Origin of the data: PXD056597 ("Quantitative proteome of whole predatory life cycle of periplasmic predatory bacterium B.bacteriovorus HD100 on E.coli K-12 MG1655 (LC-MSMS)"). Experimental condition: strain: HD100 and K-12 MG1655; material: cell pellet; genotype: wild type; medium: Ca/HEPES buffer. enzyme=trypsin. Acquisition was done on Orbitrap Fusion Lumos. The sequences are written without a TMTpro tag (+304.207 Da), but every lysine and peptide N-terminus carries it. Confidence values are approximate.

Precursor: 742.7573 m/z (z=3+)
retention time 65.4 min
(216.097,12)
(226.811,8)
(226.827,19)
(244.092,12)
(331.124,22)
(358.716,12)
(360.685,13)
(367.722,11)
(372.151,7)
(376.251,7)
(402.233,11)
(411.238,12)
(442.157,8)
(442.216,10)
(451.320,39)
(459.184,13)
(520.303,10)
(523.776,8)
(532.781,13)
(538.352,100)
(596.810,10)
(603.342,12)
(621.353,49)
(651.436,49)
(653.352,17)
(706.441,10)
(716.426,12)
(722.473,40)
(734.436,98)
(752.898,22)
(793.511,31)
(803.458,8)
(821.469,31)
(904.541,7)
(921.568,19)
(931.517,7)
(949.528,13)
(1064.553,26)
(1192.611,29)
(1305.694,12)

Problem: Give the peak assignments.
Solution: y(1) (451.320) | y(2) (538.352) | y(3) (651.436) | y(4) (722.473) | y(5) (793.511) | y(6) (921.568) | y(12)(2+) (803.458) | b(1) (376.251) | b(3) (520.303) | b(4) (621.353) | b(5) (734.436) | b(6) (821.469) | b(7) (949.528) | b(8) (1064.553) | b(9) (1192.611) | b(10) (1305.694) | y(6)-17 (904.541) | b(4)-18 (603.342) | b(5)-18 (716.426) | b(7)-18 (931.517) | a(5) (706.441) | internal SQ (216.097) | internal QD (244.092) | internal SQD (331.124) | internal QDQ (372.151) | internal SQDQ (459.184)

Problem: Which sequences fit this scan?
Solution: AGSTISQDQIQAAISK - secure, 99%

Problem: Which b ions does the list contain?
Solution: b1, b3, b4, b5, b6, b7, b8, b9 and b10.

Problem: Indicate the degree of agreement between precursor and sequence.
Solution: The error is -0.5 ppm, given a calculated m/z of 742.7577.

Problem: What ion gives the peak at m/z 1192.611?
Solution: The peak at m/z 1192.611 is assigned to b(9), which represents the first 9 residues (AGSTISQDQ), charge 1+.

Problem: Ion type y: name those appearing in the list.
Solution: y1, y2, y3, y4, y5, y6 and y12.